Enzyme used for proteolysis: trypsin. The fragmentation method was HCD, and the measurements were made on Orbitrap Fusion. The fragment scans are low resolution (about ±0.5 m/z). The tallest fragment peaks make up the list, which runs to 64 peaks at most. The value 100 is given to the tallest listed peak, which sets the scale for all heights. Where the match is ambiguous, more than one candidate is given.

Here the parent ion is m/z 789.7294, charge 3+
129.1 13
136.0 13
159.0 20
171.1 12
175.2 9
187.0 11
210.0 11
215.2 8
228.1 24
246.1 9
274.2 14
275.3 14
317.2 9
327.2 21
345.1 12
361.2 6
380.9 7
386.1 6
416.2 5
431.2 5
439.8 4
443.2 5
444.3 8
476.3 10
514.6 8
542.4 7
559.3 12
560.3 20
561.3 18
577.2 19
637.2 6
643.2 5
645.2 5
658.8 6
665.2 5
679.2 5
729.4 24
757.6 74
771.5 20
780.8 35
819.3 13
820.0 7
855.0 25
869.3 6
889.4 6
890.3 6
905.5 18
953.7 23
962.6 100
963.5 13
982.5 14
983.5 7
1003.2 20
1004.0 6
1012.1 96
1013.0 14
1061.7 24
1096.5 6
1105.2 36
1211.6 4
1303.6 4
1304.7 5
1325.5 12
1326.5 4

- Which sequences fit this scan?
  ASSVVNTAFEQREVSQTEEKK
Estimated probability: 0.99

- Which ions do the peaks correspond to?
  962.6 → y16(2+)
1012.1 → y17(2+)
1105.2 → y19(2+)
855.0 → y14(2+)
1061.7 → y18(2+)
228.1 → b3-H2O
327.2 → b4-H2O
1003.2 → y17-H2O(2+)
159.0 → b2
905.5 → y15(2+)
982.5 → b18(2+)
819.3 → y13(2+)
129.1 → y1-H2O
345.1 → b4
317.2 → a4
246.1 → b3
444.3 → b5
386.1 → y3-H2O

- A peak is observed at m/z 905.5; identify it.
  The signal at m/z 905.5 corresponds to y15(2+), namely the last 15 residues (TAFEQREVSQTEEKK), charge 2+.

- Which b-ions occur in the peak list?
  b2, b3, b4, b5 and b18.

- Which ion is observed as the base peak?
  m/z 962.6 is y16(2+): the last 16 residues (NTAFEQREVSQTEEKK), charge 2+.